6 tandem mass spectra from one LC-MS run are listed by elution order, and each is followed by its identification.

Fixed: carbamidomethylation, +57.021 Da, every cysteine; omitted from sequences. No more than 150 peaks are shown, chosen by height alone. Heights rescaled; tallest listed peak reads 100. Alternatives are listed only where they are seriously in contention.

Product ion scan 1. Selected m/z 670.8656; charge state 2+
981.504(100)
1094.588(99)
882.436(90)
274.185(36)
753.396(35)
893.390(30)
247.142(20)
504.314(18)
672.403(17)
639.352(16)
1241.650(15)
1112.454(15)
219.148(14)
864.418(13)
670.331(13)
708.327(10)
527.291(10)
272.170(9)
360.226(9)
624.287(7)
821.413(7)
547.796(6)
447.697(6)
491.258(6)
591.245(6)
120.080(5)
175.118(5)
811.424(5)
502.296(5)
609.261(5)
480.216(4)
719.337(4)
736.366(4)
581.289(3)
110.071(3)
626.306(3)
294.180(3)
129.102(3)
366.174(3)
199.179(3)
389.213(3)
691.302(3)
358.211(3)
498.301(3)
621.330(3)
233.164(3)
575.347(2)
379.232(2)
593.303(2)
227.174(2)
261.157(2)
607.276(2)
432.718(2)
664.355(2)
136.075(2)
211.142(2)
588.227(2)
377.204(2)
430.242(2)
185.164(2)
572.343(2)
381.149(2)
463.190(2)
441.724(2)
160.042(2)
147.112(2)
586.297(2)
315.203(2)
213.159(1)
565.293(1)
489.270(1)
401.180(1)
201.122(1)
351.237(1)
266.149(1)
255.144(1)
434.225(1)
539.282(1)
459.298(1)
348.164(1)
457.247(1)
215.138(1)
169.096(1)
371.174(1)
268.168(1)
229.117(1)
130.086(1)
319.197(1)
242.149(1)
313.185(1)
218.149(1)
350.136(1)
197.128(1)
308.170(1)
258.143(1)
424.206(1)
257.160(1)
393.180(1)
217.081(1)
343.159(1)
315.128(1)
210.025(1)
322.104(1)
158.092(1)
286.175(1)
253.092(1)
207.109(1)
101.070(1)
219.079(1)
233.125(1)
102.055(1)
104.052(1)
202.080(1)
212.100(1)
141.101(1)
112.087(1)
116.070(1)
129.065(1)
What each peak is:
- 175.118: y1
- 274.185: y2
- 389.213: y3
- 502.296: y4
- 639.352: y5
- 753.396: y6
- 377.204: y6++
- 882.436: y7
- 441.724: y7++
- 981.504: y8
- 491.258: y8++
- 1094.588: y9
- 547.796: y9++
- 1241.650: y10
- 621.330: y10++
- 247.142: b2
- 360.226: b3
- 459.298: b4
- 158.092: y1-NH3
- 257.160: y2-NH3
- 736.366: y6-NH3
- 864.418: y7-H2O
- 432.718: y7-H2O++
- 539.282: y9-NH3++
- 219.148: a2
- 185.164: internal LV-CO
- 201.122: internal VE-CO
- 213.159: internal LV
- 229.117: internal VE
- 233.164: internal FL-CO
- 261.157: internal FL
- 343.159: internal VEN
- 366.174: internal HLD
- 381.149: internal ENH
- 480.216: internal VENH
- 489.270: internal FLVE
- 102.055: Imm-E
- 110.071: Imm-H
- 112.087: Imm-R-NH3
- 120.080: Imm-F
Possible identities: {"VFLVENHLDVR": "very strong"}
Monoisotopic mass: 1339.7248 Da; Cleavages seen: 10 of 10; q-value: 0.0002; Measured neutral mass: 1339.717 Da

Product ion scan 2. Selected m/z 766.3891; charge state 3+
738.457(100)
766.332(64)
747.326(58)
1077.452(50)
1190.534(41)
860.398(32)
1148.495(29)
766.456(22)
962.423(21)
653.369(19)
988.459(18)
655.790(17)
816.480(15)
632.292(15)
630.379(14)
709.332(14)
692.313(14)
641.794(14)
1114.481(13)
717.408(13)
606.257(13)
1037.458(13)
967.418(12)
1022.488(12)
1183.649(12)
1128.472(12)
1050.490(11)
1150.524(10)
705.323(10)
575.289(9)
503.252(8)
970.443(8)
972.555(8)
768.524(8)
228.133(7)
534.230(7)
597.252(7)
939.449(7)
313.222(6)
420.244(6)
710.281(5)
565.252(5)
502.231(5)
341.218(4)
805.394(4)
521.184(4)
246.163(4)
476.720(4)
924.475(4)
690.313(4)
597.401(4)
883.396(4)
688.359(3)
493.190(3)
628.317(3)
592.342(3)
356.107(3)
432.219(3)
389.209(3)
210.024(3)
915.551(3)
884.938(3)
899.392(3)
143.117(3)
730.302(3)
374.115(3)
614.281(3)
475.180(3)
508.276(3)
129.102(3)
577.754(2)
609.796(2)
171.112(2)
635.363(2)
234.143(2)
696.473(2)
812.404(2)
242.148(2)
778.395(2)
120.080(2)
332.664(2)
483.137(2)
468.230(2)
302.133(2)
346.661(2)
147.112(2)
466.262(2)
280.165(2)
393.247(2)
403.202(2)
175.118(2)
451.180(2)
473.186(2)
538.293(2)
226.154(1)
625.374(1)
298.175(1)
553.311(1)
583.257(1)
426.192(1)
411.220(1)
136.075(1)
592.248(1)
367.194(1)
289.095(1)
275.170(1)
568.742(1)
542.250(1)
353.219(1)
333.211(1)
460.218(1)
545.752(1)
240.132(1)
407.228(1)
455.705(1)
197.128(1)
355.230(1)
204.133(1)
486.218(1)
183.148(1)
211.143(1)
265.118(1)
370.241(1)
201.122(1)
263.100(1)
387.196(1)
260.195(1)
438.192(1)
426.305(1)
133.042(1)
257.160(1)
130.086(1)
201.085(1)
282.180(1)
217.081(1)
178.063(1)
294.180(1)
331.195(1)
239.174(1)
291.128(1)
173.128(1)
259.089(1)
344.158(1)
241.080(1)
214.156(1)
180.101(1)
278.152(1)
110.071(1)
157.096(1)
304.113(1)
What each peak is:
- 147.112: y1
- 260.195: y2
- 630.379: y5
- 972.555: y8
- 1183.649: y10
- 592.342: y10++
- 291.128: b5++
- 710.281: b6
- 455.705: b8++
- 967.418: b9
- 1114.481: b10
- 129.102: y1-H2O
- 130.086: y1-NH3
- 1050.490: b10-CH4SO
- 120.080: Imm-F
- 136.075: Imm-Y
Possible identities: {"RGGYM[Oxidation]EVTGFPNDVKEQIIK": "strong"}
Monoisotopic mass: 2296.1522 Da; Cleavages seen: 9 of 19; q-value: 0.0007; Measured neutral mass: 2296.145 Da

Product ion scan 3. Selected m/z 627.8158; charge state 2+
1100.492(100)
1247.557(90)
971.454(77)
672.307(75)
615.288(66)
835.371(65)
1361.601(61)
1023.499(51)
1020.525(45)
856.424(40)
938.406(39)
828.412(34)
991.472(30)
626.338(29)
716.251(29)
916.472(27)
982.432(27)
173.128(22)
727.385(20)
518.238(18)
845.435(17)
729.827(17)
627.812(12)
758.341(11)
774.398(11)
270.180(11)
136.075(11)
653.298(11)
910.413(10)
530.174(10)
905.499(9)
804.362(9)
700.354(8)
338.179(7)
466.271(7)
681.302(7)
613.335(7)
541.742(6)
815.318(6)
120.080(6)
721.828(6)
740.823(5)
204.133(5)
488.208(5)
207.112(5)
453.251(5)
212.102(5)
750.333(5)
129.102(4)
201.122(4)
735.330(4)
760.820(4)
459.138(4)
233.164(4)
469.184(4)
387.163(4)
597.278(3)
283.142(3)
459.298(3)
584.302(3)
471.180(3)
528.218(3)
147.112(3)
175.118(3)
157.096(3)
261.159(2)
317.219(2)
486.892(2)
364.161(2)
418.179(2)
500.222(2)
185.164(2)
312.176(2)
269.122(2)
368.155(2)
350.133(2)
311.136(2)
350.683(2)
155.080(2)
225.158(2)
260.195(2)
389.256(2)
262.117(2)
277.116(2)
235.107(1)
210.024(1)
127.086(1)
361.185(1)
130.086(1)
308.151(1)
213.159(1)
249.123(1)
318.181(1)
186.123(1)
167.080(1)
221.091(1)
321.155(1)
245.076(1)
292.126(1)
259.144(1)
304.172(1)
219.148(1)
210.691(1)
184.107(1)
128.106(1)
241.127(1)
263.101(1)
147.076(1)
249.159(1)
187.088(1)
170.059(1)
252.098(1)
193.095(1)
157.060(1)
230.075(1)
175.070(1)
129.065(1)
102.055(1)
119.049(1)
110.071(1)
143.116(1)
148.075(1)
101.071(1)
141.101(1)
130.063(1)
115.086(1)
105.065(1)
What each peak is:
- 147.112: y1
- 204.133: y2
- 317.219: y3
- 905.499: y8
- 453.251: y8++
- 1020.525: y9
- 584.302: y10++
- 235.107: b2
- 350.133: b3
- 653.298: b5
- 938.406: b8
- 129.102: y1-H2O
- 130.086: y1-NH3
- 186.123: y2-H2O
- 207.112: a2
- 910.413: a8
- 627.812: parent++
- 120.080: Imm-F
Possible identities: {"SFDFRPGMIGK": "strong"}
Monoisotopic mass: 1253.6227 Da; Cleavages seen: 7 of 10; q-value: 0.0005; Measured neutral mass: 1253.617 Da

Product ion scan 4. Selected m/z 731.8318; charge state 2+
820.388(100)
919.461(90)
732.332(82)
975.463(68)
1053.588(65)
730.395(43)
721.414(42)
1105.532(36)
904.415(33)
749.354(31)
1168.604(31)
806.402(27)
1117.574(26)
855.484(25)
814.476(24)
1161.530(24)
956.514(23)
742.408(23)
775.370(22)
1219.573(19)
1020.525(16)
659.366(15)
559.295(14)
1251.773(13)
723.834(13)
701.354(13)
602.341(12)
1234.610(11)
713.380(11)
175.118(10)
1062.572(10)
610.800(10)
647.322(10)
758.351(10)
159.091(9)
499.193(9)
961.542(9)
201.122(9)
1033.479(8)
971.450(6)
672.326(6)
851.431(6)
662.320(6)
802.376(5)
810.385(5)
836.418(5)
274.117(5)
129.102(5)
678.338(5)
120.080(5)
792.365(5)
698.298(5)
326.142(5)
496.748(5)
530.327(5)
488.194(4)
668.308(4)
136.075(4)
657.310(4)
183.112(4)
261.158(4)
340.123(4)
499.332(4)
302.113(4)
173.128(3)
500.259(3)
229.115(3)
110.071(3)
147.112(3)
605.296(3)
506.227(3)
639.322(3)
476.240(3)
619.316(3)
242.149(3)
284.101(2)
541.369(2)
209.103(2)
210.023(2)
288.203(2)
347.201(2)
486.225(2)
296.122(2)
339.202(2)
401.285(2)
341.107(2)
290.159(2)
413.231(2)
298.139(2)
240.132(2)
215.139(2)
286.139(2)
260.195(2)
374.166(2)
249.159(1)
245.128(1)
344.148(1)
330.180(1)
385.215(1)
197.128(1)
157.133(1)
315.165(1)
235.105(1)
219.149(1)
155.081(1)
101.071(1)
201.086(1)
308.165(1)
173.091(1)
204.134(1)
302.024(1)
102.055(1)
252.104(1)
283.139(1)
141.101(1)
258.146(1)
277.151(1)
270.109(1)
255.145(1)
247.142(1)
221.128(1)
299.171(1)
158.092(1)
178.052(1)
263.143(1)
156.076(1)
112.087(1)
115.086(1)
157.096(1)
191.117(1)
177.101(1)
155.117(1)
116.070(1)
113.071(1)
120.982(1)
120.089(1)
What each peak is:
- 175.118: y1
- 413.231: y3
- 500.259: y4
- 647.322: y5
- 775.370: y6
- 904.415: y7
- 975.463: y8
- 1161.530: y9
- 302.113: b2
- 488.194: b3
- 158.092: y1-NH3
- 315.165: y5-H2O++
- 758.351: y6-NH3
- 284.101: b2-H2O
- 274.117: a2
- 101.071: Imm-Q
- 102.055: Imm-E
- 110.071: Imm-H
- 112.087: Imm-R-NH3
- 120.080: Imm-F
- 159.091: Imm-W
Possible identities: {"DWWAEQFSTHR": "very strong"}
Monoisotopic mass: 1461.6426 Da; Cleavages seen: 8 of 10; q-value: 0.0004; Measured neutral mass: 1461.649 Da

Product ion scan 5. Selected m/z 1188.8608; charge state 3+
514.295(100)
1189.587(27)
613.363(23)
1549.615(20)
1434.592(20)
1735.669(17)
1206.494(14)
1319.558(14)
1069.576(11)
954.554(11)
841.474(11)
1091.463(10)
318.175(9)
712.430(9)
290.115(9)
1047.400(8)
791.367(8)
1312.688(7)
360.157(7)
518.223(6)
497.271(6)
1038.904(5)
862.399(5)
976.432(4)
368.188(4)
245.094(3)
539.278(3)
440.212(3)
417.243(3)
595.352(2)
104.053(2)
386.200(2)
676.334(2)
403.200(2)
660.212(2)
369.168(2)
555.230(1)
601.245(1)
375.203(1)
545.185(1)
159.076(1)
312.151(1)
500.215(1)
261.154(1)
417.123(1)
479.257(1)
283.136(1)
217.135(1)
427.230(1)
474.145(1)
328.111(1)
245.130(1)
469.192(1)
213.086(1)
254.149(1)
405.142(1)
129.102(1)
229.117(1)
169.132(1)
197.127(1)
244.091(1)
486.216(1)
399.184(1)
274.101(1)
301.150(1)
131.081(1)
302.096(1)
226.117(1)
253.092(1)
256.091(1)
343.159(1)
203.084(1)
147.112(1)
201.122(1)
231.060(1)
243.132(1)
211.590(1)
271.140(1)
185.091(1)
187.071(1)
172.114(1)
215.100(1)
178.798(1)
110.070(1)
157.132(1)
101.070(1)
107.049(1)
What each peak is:
- 147.112: y1
- 261.154: y2
- 131.081: y2++
- 318.175: y3
- 417.243: y4
- 514.295: y5
- 613.363: y6
- 712.430: y7
- 841.474: y8
- 954.554: y9
- 1069.576: y10
- 159.076: b2
- 290.115: b3
- 403.200: b4
- 518.223: b5
- 129.102: y1-H2O
- 301.150: y3-NH3
- 497.271: y5-NH3
- 500.215: b5-H2O
- 375.203: a4
- 169.132: internal VP-CO
- 185.091: internal DP-CO
- 187.071: internal DA
- 197.127: internal VP
- 201.122: internal LD-CO
- 203.084: internal AM
- 213.086: internal DP
- 215.100: internal DV
- 217.135: internal ML-CO
- 229.117: internal LD
- 231.060: internal DD
- 243.132: internal LE
- 244.091: internal DQ
- 245.130: internal ML
- 253.092: internal HD
- 254.149: internal PVG
- 271.140: internal VGN
- 302.096: internal DDA
- 312.151: internal PDV
- 328.111: internal DPD
- 343.159: internal DVQ
- 360.157: internal MLD
- 368.188: internal PVGN
- 417.123: internal DDAD
- 440.212: internal PDVQ
- 474.145: internal DDQD
- 486.216: internal QDLE
- 539.278: internal PDVQV
- 676.334: internal PDVQVH
- 101.070: Imm-Q
- 104.053: Imm-M
- 110.070: Imm-H
Possible identities: {"SAMLDPDVQVHDANDDLDDADDQDLEVVPVGNK": "strong"}
Monoisotopic mass: 3563.5846 Da; Cleavages seen: 14 of 32; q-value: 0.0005; Measured neutral mass: 3563.561 Da

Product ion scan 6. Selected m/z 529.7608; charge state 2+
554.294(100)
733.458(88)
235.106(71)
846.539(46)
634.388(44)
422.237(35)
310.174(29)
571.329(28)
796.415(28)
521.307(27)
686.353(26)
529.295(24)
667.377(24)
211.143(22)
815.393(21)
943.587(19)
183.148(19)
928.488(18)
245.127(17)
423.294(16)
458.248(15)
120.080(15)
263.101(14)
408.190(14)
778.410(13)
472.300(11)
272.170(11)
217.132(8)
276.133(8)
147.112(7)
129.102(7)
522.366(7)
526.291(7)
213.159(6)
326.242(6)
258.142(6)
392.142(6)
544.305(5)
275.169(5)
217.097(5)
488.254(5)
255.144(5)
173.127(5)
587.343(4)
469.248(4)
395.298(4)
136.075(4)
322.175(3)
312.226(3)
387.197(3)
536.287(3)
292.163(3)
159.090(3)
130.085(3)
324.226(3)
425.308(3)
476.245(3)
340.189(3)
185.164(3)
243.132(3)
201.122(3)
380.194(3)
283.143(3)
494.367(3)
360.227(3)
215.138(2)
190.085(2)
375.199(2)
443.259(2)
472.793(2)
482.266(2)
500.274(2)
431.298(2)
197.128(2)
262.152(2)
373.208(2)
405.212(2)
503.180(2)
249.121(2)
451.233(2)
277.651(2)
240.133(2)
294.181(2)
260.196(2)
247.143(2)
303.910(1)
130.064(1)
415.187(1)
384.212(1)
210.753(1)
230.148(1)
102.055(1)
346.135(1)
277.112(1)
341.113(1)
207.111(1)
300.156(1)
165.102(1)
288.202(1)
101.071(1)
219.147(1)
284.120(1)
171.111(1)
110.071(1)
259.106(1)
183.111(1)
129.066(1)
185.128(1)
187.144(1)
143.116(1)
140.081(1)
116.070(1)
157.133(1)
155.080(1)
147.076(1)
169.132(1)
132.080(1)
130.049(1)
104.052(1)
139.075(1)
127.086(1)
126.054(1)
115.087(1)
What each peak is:
- 147.112: y1
- 310.174: y2
- 554.294: y4
- 277.651: y4++
- 667.377: y5
- 796.415: y6
- 263.101: b2
- 392.142: b3
- 129.102: y1-H2O
- 130.085: y1-NH3
- 292.163: y2-H2O
- 536.287: y4-H2O
- 778.410: y6-H2O
- 235.106: a2
- 408.190: internal PFY
- 102.055: Imm-E
- 120.080: Imm-F
- 136.075: Imm-Y
Possible identities: {"DFELPFYK": "very strong"}
Monoisotopic mass: 1057.5120 Da; Cleavages seen: 5 of 7; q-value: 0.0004; Measured neutral mass: 1057.507 Da

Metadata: The sample was prepared from Polytomella sp. SAG 198.80. Sample details: strain: SAG 198.80; material: cells; medium: HAP medium with acetate (1 gC/L); time: exponential growth phase. The digest was prepared with trypsin. MS used: Q Exactive HF.